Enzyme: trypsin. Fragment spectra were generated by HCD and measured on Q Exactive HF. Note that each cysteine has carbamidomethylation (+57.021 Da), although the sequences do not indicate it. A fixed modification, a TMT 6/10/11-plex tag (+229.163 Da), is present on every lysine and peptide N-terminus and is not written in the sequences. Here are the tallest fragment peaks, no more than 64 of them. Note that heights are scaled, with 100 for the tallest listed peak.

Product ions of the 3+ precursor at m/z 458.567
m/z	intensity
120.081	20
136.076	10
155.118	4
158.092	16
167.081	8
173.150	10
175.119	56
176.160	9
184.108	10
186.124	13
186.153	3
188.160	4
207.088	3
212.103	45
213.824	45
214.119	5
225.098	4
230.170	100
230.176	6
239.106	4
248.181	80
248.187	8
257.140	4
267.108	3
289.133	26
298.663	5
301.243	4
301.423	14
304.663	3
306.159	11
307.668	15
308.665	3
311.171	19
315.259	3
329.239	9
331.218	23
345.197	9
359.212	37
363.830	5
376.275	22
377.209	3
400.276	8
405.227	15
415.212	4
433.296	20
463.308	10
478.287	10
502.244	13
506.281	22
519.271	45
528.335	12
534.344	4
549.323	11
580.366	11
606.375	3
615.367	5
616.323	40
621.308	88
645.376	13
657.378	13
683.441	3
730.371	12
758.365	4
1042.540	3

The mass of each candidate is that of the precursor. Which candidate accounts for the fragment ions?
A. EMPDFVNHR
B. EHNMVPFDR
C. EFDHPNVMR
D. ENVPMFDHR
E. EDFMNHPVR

EFDHPNVMR (C).

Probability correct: 99%
Peak assignments:
120.08  Imm-F
158.09  y1-NH3
175.12  y1
184.11  internal PN-CO
186.12  internal NV-CO
212.10  internal PN
214.12  internal NV
230.17  whole tag
289.13  y2-NH3
306.16  y2
308.67  y5(2+)
311.17  internal PNV
331.22  a1
359.21  b1
405.23  y3
478.29  a2
502.24  y4-NH3
506.28  b2
519.27  y4
616.32  y5
621.31  b3
730.37  a4
758.37  b4